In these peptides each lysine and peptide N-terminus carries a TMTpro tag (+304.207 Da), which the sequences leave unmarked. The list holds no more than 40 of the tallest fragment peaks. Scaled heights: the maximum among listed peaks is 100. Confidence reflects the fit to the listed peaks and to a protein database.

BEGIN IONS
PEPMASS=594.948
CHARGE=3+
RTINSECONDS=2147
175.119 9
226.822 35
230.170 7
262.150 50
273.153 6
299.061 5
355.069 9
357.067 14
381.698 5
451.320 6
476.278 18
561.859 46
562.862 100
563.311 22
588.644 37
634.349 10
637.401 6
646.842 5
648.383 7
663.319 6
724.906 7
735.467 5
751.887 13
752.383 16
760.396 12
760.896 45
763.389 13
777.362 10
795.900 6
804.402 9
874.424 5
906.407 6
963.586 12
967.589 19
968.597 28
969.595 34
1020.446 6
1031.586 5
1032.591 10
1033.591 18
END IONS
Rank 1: GNSAENENNSWTR
Assignment confidence: 90%
Modified residues: only the fixed ones
Chemical formula: C66[13C]7H112N22[15N]2O28
Matched intensity: 15%
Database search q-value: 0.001
Measured neutral mass: 1781.822 Da
Annotated peaks: {"175.119": "y(1)", "476.278": "b(2)", "563.311": "b(3)", "634.349": "b(4)", "663.319": "y(5)", "763.389": "b(5)", "777.362": "y(6)", "906.407": "y(7)", "1020.446": "y(8)"}

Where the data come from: The protease used was trypsin. The measurements were made on Orbitrap Fusion Lumos.